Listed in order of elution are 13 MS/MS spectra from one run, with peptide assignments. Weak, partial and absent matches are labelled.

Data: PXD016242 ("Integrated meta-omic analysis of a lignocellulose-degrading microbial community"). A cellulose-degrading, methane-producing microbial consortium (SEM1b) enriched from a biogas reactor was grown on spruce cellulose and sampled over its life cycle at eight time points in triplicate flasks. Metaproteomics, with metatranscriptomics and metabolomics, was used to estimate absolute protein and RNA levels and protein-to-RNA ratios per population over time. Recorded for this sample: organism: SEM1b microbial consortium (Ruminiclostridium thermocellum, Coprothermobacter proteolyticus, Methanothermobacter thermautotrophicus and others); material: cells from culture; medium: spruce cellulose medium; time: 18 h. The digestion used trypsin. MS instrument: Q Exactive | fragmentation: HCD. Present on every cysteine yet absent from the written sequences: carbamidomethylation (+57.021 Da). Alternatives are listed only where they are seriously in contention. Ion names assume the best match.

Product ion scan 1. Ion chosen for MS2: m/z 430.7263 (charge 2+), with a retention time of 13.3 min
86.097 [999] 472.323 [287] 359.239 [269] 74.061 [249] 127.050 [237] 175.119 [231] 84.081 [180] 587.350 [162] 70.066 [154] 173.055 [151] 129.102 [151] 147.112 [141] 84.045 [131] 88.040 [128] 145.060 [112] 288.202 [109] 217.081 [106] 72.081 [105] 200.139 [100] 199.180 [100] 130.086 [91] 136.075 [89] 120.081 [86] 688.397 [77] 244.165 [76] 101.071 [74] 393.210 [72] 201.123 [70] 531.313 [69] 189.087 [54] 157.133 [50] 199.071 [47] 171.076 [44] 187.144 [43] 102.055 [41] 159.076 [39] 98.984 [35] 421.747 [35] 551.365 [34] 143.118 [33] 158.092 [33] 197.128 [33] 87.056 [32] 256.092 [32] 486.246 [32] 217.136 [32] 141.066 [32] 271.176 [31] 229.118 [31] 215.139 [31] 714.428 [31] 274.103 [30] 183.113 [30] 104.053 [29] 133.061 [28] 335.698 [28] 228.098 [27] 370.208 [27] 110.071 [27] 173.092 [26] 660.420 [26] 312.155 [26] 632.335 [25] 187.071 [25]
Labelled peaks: 175.119 y1 | 288.202 y2 | 359.239 y3 | 472.323 y4 | 587.350 y5 | 688.397 y6 | 173.055 b2 | 274.103 b3 | 158.092 y1-NH3 | 271.176 y2-NH3 | 335.698 y6-H2O^2+ | 393.210 y7-H2O^2+ | 256.092 b3-H2O | 145.060 a2 | 189.087 internal-DT-CO | 199.071 internal-DT-H2O | 201.123 internal-DL-CO | 217.081 internal-DT | 229.118 internal-DL | 74.061 imm. T | 86.097 imm. L/I | 88.040 imm. D
Peptide matches:
1) GDTDLALR	0.95

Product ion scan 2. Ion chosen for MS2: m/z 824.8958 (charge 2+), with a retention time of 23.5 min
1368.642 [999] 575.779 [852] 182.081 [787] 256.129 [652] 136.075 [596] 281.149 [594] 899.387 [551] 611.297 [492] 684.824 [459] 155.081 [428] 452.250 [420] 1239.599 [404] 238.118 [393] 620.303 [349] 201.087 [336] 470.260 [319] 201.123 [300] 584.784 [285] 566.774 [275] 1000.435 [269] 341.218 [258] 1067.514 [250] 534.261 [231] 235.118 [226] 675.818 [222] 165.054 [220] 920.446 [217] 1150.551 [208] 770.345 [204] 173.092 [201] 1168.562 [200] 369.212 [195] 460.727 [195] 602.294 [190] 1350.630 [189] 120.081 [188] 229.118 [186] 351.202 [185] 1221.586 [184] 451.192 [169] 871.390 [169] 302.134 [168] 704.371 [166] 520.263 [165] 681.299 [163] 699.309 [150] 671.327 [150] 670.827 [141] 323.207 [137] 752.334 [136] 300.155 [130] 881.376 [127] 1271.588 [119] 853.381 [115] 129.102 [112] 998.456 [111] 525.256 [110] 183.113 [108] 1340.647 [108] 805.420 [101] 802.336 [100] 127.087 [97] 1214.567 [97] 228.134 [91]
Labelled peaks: nothing assigned
Peptide matches: unassigned

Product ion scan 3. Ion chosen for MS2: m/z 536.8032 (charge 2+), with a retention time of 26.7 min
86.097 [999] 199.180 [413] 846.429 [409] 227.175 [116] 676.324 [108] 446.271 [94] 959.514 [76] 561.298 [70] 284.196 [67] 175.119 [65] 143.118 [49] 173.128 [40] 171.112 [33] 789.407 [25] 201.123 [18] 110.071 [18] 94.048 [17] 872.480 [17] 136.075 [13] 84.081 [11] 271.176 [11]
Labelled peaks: 175.119 y1 | 561.298 y4 | 789.407 y6 | 846.429 y7 | 959.514 y8 | 227.175 b2 | 284.196 b3 | 199.180 a2 | 143.118 internal-IG-CO | 171.112 internal-IG | 84.081 imm. K-NH3 | 86.097 imm. L/I
Peptide matches:
1) IIGVEEEKR	0.85

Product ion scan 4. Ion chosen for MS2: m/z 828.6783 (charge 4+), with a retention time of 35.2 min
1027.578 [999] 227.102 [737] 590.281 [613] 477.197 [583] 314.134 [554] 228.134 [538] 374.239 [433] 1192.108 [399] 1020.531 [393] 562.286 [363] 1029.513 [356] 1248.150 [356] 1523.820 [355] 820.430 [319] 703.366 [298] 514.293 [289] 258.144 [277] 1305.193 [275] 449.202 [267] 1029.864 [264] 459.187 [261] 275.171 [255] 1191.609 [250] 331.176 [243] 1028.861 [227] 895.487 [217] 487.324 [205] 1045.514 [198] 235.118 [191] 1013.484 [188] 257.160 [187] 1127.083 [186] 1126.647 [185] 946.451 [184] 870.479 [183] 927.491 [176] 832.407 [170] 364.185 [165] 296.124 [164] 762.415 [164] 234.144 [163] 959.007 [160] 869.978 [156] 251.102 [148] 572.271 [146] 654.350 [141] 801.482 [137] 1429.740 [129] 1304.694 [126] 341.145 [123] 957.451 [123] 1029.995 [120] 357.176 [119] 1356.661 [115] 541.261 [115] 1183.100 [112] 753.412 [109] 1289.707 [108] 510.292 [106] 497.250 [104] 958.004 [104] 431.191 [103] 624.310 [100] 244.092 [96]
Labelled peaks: nothing assigned
Peptide matches: unidentified

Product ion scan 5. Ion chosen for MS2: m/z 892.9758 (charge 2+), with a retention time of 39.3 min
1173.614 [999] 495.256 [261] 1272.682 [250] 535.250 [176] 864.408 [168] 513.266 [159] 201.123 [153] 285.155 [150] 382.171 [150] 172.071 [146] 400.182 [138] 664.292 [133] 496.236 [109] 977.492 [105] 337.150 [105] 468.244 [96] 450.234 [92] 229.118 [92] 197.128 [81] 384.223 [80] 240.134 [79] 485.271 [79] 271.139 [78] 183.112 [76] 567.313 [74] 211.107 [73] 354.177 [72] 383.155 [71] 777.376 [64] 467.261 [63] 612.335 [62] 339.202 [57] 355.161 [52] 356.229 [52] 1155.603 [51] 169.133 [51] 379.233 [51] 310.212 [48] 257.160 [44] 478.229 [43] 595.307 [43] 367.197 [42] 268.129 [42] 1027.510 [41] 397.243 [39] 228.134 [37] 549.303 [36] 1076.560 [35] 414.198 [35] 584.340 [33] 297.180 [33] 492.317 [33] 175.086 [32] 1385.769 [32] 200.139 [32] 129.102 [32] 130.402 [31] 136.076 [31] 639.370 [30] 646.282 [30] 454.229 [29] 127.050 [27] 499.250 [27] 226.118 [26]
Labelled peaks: nothing assigned
Peptide matches: no reliable match

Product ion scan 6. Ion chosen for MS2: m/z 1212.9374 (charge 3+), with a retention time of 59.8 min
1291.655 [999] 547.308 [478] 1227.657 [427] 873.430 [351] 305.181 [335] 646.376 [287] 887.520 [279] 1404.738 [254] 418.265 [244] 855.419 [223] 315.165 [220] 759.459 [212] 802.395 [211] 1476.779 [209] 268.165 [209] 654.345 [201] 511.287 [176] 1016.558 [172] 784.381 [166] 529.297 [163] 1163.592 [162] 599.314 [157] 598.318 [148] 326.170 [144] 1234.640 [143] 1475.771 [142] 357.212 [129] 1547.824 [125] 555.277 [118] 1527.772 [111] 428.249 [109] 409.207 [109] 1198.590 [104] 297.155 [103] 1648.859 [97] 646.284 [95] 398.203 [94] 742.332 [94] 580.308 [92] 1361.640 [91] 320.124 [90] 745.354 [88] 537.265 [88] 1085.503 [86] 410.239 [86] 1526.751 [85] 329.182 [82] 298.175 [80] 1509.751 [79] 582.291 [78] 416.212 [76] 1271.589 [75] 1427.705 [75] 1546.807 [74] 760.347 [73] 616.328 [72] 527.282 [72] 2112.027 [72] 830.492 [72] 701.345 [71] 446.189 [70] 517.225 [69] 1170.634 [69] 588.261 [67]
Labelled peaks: nothing assigned
Peptide matches: no reliable match

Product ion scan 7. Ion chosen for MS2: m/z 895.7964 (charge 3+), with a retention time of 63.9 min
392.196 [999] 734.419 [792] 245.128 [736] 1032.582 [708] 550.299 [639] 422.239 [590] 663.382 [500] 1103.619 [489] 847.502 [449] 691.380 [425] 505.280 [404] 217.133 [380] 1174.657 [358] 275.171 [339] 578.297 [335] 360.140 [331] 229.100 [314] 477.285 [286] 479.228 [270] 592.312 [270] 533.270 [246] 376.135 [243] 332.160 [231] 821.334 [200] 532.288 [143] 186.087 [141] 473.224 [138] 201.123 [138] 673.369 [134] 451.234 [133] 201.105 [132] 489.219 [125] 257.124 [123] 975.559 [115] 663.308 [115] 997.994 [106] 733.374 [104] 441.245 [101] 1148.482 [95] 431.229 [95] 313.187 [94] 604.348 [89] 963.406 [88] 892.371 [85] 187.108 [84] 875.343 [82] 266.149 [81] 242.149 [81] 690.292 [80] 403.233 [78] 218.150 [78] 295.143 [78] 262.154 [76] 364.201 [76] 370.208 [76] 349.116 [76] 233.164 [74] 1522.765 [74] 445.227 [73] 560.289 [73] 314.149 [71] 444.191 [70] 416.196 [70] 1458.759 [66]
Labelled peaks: nothing assigned
Peptide matches: no peptide assigned

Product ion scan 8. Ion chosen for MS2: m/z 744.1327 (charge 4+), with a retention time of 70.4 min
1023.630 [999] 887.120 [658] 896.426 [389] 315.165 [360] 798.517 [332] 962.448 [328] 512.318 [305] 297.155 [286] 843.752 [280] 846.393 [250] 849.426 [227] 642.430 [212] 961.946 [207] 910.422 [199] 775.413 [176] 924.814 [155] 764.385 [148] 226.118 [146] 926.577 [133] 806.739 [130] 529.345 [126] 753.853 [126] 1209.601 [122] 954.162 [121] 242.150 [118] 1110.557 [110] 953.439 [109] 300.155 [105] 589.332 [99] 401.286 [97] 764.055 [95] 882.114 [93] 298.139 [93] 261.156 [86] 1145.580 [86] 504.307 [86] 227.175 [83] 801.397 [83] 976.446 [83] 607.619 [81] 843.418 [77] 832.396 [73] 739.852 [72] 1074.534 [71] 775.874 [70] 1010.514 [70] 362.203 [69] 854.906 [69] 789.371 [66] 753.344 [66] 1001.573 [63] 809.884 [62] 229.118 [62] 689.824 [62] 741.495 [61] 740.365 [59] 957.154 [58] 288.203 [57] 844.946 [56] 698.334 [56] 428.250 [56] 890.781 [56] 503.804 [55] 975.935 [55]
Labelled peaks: nothing assigned
Peptide matches: none found

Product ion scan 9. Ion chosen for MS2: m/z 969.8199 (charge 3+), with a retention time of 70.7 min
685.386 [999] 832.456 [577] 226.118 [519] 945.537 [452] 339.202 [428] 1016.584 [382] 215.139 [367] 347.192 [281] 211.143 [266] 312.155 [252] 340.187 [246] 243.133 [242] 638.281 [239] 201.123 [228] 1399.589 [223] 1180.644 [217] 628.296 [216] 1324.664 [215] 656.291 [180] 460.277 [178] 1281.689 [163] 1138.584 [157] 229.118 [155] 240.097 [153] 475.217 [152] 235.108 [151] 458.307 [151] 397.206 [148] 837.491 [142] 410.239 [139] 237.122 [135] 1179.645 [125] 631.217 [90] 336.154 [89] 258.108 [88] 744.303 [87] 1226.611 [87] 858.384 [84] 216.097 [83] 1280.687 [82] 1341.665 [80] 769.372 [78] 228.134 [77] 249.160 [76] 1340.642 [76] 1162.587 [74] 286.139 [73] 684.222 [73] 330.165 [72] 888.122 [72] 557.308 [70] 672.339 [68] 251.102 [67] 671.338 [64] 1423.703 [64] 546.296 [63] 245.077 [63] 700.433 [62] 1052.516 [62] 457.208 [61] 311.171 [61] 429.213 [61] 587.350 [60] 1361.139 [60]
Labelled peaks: nothing assigned
Peptide matches: no reliable match

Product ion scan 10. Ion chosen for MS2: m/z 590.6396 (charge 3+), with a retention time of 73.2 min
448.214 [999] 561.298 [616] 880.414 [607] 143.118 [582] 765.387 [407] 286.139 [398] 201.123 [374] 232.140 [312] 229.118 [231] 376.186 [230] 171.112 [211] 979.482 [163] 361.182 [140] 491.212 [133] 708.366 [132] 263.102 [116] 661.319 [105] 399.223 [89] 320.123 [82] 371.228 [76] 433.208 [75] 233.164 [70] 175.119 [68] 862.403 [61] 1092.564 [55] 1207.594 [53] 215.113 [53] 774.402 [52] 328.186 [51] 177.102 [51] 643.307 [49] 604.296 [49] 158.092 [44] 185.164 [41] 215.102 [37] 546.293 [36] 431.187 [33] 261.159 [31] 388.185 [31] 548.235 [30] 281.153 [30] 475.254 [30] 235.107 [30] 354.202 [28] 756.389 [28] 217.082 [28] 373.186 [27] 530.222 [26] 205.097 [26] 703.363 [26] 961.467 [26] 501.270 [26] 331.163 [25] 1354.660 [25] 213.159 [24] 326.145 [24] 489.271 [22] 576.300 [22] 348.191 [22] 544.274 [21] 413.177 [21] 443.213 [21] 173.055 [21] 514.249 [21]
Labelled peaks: nothing assigned
Peptide matches: unassigned

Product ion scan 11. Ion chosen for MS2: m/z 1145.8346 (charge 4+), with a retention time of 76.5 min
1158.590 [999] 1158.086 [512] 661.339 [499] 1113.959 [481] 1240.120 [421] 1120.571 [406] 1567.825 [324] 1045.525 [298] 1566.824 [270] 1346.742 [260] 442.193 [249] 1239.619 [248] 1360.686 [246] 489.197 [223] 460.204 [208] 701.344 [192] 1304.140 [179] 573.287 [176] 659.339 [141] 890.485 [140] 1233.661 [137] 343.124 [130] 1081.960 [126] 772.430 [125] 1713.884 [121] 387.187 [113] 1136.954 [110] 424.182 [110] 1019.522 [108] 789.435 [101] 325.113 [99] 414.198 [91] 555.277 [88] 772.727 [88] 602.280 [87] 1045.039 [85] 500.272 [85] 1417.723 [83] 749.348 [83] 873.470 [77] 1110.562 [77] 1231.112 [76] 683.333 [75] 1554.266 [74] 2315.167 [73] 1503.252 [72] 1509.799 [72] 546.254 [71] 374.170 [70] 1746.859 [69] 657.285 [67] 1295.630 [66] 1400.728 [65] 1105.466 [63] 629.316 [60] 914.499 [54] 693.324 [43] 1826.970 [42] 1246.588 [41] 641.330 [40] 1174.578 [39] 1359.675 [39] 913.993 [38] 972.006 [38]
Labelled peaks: nothing assigned
Peptide matches: unassigned

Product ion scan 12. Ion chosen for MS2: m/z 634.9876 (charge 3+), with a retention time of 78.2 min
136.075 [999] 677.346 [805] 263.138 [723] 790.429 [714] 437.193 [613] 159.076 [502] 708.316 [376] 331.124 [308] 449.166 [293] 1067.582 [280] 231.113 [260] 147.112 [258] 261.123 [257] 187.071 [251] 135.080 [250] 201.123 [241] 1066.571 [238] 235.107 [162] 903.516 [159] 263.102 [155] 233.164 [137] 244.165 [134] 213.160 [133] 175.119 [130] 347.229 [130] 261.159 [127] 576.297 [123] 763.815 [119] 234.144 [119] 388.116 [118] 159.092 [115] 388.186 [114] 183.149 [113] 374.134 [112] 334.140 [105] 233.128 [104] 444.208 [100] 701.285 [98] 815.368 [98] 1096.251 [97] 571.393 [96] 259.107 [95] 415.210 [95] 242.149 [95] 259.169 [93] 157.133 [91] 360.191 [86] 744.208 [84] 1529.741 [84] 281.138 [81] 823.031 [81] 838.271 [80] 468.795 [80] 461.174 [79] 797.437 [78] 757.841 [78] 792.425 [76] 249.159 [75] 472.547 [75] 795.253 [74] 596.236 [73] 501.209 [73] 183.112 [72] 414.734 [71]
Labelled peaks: nothing assigned
Peptide matches: unidentified

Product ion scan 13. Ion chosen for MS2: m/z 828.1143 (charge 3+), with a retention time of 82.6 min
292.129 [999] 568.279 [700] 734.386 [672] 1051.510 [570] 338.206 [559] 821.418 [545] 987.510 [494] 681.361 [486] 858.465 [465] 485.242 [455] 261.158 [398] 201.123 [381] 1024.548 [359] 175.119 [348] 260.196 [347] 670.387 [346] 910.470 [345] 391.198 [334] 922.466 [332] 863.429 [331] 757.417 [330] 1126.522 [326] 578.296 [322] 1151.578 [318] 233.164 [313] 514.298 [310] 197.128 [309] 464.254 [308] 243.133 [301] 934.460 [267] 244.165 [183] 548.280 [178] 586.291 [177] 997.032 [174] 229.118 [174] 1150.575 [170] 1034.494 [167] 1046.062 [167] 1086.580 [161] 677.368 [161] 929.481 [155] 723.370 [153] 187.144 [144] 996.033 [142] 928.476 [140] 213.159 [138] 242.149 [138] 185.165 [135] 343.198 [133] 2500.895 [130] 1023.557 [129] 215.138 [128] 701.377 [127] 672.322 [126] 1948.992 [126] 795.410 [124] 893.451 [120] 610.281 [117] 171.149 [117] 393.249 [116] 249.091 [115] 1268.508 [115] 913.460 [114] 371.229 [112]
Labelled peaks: nothing assigned
Peptide matches: no confident match